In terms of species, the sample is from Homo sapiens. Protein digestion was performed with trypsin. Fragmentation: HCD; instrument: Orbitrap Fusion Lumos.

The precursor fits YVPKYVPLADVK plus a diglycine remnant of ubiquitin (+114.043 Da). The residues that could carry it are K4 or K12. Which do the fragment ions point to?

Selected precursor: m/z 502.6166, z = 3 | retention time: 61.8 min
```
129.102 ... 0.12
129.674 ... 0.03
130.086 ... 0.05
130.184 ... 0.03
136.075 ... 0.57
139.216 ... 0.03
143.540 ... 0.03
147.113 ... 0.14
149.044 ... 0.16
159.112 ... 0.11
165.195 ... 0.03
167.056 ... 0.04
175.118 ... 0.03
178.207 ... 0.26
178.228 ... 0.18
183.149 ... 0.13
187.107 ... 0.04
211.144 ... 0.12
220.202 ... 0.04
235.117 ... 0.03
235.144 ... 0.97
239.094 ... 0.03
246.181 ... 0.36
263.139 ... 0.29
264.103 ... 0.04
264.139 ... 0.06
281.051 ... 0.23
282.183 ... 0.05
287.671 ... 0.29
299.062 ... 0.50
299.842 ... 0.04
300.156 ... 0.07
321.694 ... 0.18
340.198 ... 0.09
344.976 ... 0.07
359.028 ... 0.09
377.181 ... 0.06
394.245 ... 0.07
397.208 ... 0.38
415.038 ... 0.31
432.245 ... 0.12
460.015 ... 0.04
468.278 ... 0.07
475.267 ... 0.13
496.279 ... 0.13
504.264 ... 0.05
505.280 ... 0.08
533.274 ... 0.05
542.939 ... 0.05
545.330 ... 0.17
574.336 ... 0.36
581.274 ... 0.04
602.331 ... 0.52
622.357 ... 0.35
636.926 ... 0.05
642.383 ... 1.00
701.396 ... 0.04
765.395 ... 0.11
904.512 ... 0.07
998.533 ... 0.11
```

With the modification on K4 there is a fit to y2 at 246.181, b4 at 602.331 and y6 at 642.383; with it on K12 there is not. The modification is on K4: YVPK[+114.0429]YVPLADVK.

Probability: 99%
Ions assigned: 642.38 = y6 | 235.14 = a2 | 136.08 = immonium Y | 602.33 = b4 | 397.21 = int(PLAD) | 574.34 = a4 | 246.18 = y2 | 622.36 = y10 2+ | 263.14 = b2 | 321.69 = y6 2+ | 545.33 = y5 | 147.11 = y1 | 183.15 = int(PL-CO) | 496.28 = int(PLADV) | 129.10 = y1-H2O | 432.25 = y4 | 211.14 = int(PL) | 765.40 = b5 | 340.20 = int(PK[+114.0429]) | 505.28 = int(K[+114.0429]YV) | 300.16 = int(LAD) | 904.51 = y8 | 282.18 = int(PLA) | 130.09 = y1-NH3